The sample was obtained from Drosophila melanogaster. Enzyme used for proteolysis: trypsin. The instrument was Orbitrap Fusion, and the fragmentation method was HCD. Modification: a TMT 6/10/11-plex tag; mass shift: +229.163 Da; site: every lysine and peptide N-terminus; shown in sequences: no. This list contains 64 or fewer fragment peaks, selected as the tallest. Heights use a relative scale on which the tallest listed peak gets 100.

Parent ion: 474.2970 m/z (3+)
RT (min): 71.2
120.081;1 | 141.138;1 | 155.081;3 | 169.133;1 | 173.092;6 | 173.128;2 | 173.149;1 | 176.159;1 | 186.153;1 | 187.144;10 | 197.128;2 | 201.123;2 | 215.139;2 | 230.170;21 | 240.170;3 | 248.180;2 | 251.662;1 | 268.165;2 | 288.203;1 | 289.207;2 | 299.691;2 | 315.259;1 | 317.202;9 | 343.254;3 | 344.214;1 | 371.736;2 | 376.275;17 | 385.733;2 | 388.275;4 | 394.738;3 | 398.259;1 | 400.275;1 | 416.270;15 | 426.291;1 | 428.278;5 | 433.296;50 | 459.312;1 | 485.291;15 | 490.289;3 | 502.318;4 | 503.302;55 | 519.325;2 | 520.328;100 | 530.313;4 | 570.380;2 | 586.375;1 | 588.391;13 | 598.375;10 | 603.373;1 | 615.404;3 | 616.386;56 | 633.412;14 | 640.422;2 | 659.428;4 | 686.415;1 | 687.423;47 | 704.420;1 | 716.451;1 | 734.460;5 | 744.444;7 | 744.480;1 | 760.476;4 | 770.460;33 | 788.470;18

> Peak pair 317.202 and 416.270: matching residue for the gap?
The residue mass of valine (V) is 99.068, which matches the gap of 99.068.

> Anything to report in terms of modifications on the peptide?
No, nothing to report.

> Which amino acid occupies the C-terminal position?
K, that is, lysine.

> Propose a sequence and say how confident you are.
SVSLATLSGK
Estimated probability: 0.99

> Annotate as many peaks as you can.
y3 (520.328); b4 (616.386); b3 (503.302); y2 (433.296); b5 (687.423); b6-H2O (770.460); tag ion (230.170); b6 (788.470); y1 (376.275); b3-H2O (485.291); b2 (416.270); y4 (633.412); a4 (588.391); internal TL-CO (187.144); b4-H2O (598.375); b1 (317.202); internal AT (173.092); y5 (734.460); a2 (388.275); a6 (760.476); y3-H2O (502.318); a5 (659.428); internal AT-H2O (155.081); y6-NH3²⁺ (394.738); y4-H2O (615.404); internal TL (215.139); internal SL-CO (173.128); internal SL (201.123); internal TL-H2O (197.128); a1 (289.207); y5-H2O (716.451); y3-H2O²⁺ (251.662); b2-H2O (398.259)

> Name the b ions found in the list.
b1, b2, b3, b4, b5 and b6.

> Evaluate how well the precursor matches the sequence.
The computed m/z is 474.2974; the error is therefore -0.8 ppm.

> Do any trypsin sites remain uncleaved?
Zero missed sites.

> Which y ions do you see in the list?
y1, y2, y3, y4 and y5.